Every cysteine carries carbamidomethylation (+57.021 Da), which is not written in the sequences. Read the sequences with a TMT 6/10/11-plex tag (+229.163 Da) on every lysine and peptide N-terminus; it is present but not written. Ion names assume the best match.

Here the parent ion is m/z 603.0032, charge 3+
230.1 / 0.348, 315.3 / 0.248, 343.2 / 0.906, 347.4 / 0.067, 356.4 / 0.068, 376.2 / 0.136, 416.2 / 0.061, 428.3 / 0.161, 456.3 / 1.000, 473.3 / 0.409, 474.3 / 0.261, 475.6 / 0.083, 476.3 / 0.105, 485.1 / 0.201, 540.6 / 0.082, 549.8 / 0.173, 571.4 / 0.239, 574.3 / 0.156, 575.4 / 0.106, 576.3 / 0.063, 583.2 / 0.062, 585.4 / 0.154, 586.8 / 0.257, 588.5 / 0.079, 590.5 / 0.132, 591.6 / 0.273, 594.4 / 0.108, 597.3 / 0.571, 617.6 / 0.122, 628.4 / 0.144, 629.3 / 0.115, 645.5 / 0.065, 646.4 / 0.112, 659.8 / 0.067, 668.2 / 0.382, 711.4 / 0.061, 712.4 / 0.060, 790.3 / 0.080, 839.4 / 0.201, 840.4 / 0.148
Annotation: 356.4: y4++ | 376.2: y1 | 473.3: y2 | 485.1: y6++ | 574.3: y3 | 590.5: y8++ | 597.3: p-H2O+++ | 617.6: b9++ | 628.4: b4 | 668.2: b10++ | 711.4: y4 | 839.4: b6
Ranked matches:
  GDILPNPCHTPK [high, 99%]
Modifications: only the fixed ones
Chemical formula: C74[13C]8H133N19[15N]2O22S
Calculated mass: 1805.9864 Da
Precursor error: +0.8 ppm
Cleavages seen: 6 of 11
Species: Homo sapiens
Neutral mass: 1805.988 Da
Residues the ladder does not order: G1-L4, P5-N6, P7-C8

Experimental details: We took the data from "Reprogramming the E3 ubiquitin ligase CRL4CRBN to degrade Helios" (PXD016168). The sample was taken from Homo sapiens. Proteins were proteolysed with trypsin. Fragment spectra were generated by CID and measured on Orbitrap Fusion Lumos. Fragment masses are of low resolution, good to about 0.5 m/z.